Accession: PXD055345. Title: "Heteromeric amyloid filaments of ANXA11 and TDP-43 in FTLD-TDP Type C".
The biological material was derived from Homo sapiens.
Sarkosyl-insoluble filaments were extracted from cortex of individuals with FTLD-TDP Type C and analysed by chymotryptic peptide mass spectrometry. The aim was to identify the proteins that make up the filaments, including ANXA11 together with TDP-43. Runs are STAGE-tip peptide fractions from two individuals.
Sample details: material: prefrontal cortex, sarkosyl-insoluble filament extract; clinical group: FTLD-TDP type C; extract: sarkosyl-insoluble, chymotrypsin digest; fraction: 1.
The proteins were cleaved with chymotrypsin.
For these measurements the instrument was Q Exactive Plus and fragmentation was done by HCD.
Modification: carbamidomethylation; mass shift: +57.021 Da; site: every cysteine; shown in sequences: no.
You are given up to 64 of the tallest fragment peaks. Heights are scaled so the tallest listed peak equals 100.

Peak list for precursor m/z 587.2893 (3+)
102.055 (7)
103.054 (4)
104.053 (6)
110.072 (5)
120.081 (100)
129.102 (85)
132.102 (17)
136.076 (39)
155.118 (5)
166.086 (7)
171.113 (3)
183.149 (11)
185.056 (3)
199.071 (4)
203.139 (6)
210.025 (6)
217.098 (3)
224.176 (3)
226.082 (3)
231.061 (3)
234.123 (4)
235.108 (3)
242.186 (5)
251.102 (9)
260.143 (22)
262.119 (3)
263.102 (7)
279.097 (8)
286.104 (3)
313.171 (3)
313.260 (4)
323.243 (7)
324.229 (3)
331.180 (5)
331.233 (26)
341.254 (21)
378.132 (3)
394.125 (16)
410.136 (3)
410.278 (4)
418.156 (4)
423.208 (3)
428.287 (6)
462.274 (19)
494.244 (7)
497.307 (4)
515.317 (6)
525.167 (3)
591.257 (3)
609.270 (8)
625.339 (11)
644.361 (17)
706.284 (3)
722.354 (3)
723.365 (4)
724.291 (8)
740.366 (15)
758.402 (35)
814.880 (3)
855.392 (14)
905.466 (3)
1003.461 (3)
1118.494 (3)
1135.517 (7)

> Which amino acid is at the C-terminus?
Residue: leucine or isoleucine (L/I).

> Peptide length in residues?
Number of residues: 15.

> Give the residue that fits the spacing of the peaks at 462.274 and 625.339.
Gap 163.065: tyrosine (Y), residue mass 163.063.

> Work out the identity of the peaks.
132.10 -> y1 +L; 203.14 -> y2 +A; 331.23 -> y3 +K; 462.27 -> y4 +M; 625.34 -> y5 +Y; 313.17 -> y5²⁺; 740.37 -> y6 +D; 855.39 -> y7 +D; 242.19 -> b2 +KL; 341.25 -> b3 +V; 428.29 -> b4 +S; 515.32 -> b5 +S; 644.36 -> b6 +E; 758.40 -> b7 +N; 905.47 -> b8 +F; 1135.52 -> b10 +DD; 814.88 -> b14²⁺; 722.35 -> y6-H2O; 224.18 -> b2-H2O; 323.24 -> b3-H2O; 324.23 -> b3-NH3; 410.28 -> b4-H2O; 497.31 -> b5-H2O; 1003.46 -> b9-NH3; 1118.49 -> b10-NH3; 313.26 -> a3; 231.06 -> internal DD; 234.12 -> internal NF-CO; 235.11 -> internal FD-CO; 251.10 -> internal DY-CO; 260.14 -> internal MK; 262.12 -> internal NF; 263.10 -> internal FD; 279.10 -> internal DY; 331.18 -> internal MKA; 378.13 -> internal FDD; 394.13 -> internal DDY; 410.14 -> internal DYM; 418.16 -> internal SSEN; 423.21 -> internal YMK; 494.24 -> internal YMKA; 525.17 -> internal DDYM; 102.06 -> E immonium; 104.05 -> M immonium; 120.08 -> F immonium; 136.08 -> Y immonium

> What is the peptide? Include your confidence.
- KLVSSENFDDYMKAL (0.99)

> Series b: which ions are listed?
b2, b3, b4, b5, b6, b7, b8, b10 and b14.